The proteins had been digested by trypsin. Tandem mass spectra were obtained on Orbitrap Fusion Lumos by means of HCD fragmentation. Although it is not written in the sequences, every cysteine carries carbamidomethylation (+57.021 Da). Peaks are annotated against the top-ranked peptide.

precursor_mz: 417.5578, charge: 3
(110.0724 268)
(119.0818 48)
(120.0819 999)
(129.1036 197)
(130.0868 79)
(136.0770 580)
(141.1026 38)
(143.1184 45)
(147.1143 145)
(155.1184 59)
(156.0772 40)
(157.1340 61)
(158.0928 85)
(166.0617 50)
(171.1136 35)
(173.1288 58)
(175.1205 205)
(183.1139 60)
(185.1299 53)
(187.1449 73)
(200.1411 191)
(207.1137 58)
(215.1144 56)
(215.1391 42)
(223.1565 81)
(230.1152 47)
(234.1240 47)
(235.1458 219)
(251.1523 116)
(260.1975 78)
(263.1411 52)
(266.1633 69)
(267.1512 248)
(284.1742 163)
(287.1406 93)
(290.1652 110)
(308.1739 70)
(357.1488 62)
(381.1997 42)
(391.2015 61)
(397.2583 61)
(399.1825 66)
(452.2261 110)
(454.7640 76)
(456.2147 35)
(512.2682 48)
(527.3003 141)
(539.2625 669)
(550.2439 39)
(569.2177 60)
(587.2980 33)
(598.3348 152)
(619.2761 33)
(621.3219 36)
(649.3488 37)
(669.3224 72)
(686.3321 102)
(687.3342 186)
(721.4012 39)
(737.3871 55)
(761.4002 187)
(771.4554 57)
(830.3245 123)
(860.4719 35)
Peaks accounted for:
147.1143  y1+ +K
284.1742  y2+ +H
527.3003  y5+ +GSV
598.3348  y6+ +A
761.4002  y7+ +Y
381.1997  y7++
860.4719  y8+ +V
512.2682  y9++ +Y
391.2015  b3+ +NLY
129.1036  y1-H2O+
130.0868  y1-NH3+
266.1633  y2-H2O+
267.1512  y2-NH3+
200.1411  a2+
110.0724  immonium H
136.0770  immonium Y
Match: NLYVYAGSVHK [secure, 99%]
Modifications: none
Elemental formula: C58H87N15O16
Monoisotopic mass: 1249.6455 Da
Explained intensity: 35%
Cleavages seen: 7 of 10
Neutral mass: 1249.652 Da
Order not fixed by the main ion series: N1-L2, G7-V9